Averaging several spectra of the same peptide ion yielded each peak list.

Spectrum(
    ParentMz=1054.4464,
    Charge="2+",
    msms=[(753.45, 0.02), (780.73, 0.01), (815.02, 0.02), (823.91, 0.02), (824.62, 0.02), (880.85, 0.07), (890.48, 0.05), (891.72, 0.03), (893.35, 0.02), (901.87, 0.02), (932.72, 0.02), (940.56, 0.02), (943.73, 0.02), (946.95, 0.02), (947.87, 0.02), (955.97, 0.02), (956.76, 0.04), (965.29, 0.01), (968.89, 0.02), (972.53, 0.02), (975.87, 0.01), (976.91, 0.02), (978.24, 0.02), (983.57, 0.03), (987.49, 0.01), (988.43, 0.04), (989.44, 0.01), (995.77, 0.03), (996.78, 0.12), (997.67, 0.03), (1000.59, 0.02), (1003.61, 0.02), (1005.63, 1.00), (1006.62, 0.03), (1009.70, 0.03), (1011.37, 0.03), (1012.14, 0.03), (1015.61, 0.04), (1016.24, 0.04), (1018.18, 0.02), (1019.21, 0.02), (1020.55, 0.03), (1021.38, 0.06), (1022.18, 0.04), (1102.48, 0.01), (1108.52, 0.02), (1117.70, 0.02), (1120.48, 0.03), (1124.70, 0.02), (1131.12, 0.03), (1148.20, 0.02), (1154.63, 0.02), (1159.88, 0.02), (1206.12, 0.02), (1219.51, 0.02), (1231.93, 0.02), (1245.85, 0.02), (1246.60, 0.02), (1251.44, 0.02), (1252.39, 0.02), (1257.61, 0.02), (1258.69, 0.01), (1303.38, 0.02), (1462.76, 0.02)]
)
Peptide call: SYIS(ph)DSEENIHYESNIK
Probability correct: 70%
Not ruled out: S(ph)YISDSEENIHYESNIK (prob. 15%); SYISDS(ph)EENIHYESNIK (prob. 15%)
Interpreted peaks (first sequence): 753.45 [y6], 890.48 [y7], 1003.61 [y8], 1005.63 [precursor-H3PO4²⁺], 1120.48 [b10-H3PO4], 1257.61 [b11-H3PO4], 1258.69 [b11-H3PO4 iso1], 1462.76 [y12]

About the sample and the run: The sample material stems from Plasmodium falciparum. Ion dissociation was performed by CID. Expect fragment mass errors of up to 0.5 m/z.